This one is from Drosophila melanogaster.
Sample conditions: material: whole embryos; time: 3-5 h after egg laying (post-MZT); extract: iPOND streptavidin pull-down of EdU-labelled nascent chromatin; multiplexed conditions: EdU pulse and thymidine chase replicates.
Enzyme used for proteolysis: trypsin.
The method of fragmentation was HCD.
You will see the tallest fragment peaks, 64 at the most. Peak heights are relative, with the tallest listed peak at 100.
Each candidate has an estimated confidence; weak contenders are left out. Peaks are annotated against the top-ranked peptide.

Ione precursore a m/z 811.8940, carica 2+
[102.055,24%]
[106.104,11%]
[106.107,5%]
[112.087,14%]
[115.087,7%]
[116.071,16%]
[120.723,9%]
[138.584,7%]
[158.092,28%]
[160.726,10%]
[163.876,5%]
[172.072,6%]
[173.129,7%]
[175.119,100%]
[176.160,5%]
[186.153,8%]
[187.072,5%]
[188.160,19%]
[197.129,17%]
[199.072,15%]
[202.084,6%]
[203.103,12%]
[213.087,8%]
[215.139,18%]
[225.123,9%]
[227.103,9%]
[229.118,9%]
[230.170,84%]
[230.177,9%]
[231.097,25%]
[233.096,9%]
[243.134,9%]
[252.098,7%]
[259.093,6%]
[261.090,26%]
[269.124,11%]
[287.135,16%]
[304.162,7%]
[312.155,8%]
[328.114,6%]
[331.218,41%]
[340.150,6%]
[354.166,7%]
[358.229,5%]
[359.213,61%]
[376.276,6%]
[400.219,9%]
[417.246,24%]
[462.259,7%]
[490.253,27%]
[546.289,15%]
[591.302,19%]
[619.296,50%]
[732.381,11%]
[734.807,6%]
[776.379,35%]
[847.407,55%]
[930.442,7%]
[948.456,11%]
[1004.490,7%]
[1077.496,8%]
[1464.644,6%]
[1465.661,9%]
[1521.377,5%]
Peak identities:
| m/z | ion |
|---|---|
| 175.119 | y1+ |
| 304.162 | y2+ |
| 417.246 | y3+ |
| 546.289 | y4+ |
| 776.379 | y6+ |
| 1004.490 | y8+ |
| 359.213 | b1+ |
| 490.253 | b2+ |
| 619.296 | b3+ |
| 732.381 | b4+ |
| 847.407 | b5+ |
| 948.456 | b6+ |
| 1077.496 | b7+ |
| 158.092 | y1-NH3+ |
| 287.135 | y2-NH3+ |
| 400.219 | y3-NH3+ |
| 930.442 | b6-H2O+ |
| 331.218 | a1+ |
| 462.259 | a2+ |
| 591.302 | a3+ |
| 203.103 | int TE-CO |
| 213.087 | int TE-H2O |
| 215.139 | int EL-CO |
| 225.123 | int EL-H2O |
| 229.118 | int LD |
| 231.097 | int TE |
| 233.096 | int ME-CO |
| 243.134 | int EL |
| 259.093 | int EE |
| 261.090 | int ME |
| 102.055 | Imm-E |
| 112.087 | Imm-R-NH3 |
| 230.170 | intact tag |
Call: [TMT6plex]-EMELDTEELER
Est. probability: 0.99
PTMs: a TMT 6/10/11-plex tag on the N-terminus
Formula: C64[13C]4H112N15[15N]O27S
Theoretical neutral mass: 1621.7708 Da
Mass error: +1.6 ppm
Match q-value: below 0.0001
Protein: Symplekin (Sym, Q8MSU4)
Residues: 370-380
Species: Drosophila melanogaster
Observed mass: 1621.773 Da
Order taken from the database: none